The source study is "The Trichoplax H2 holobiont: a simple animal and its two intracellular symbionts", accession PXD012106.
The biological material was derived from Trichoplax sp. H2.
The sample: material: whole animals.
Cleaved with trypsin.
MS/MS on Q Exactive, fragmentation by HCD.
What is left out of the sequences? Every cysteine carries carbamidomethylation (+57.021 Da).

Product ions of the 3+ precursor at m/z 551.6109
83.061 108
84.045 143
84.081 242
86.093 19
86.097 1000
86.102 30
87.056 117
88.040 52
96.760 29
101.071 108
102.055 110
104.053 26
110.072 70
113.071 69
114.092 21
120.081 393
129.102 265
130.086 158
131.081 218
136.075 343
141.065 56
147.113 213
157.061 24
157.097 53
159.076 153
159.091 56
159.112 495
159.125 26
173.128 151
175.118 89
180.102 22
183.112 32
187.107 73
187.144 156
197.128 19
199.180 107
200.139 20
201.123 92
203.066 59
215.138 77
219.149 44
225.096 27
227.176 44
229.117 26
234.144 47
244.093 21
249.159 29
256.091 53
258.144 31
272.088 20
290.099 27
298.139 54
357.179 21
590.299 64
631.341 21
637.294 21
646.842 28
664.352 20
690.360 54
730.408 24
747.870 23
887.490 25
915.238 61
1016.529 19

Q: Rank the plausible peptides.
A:
  ASDSLYENLDRLEK - firm

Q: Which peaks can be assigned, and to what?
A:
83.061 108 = ?
84.045 143 = E-H2O immonium
84.081 242 = K-NH3 immonium
86.093 19 = ?
86.097 1000 = L/I immonium
86.102 30 = ?
87.056 117 = N immonium
88.040 52 = D immonium
96.760 29 = ?
101.071 108 = ?
102.055 110 = E immonium
104.053 26 = ?
110.072 70 = ?
113.071 69 = ?
114.092 21 = ?
120.081 393 = ?
129.102 265 = y1-H2O
130.086 158 = y1-NH3
131.081 218 = a2
136.075 343 = Y immonium
141.065 56 = b2-H2O
147.113 213 = y1
157.061 24 = ?
157.097 53 = ?
159.076 153 = b2
159.091 56 = ?
159.112 495 = ?
159.125 26 = ?
173.128 151 = ?
175.118 89 = ?
180.102 22 = ?
183.112 32 = ?
187.107 73 = ?
187.144 156 = ?
197.128 19 = ?
199.180 107 = ?
200.139 20 = ?
201.123 92 = ?
203.066 59 = ?
215.138 77 = ?
219.149 44 = ?
225.096 27 = ?
227.176 44 = ?
229.117 26 = ?
234.144 47 = ?
244.093 21 = ?
249.159 29 = ?
256.091 53 = b3-H2O
258.144 31 = y2-H2O
272.088 20 = int SDS-H2O
290.099 27 = int SDS
298.139 54 = ?
357.179 21 = ?
590.299 64 = y9^2
631.341 21 = ?
637.294 21 = ?
646.842 28 = y10^2
664.352 20 = ?
690.360 54 = y11^2
730.408 24 = ?
747.870 23 = y12^2
887.490 25 = y7
915.238 61 = ?
1016.529 19 = y8

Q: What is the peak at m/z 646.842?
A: m/z: 646.842 | Ion: y10^2 | Description: the last 10 residues (LYENLDRLEK), charge 2+

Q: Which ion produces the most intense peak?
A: m/z 86.097 is labelled L/I immonium, which refers to the immonium ion of leucine or isoleucine.

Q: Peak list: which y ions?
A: y1, y7, y8, y9, y10, y11 and y12.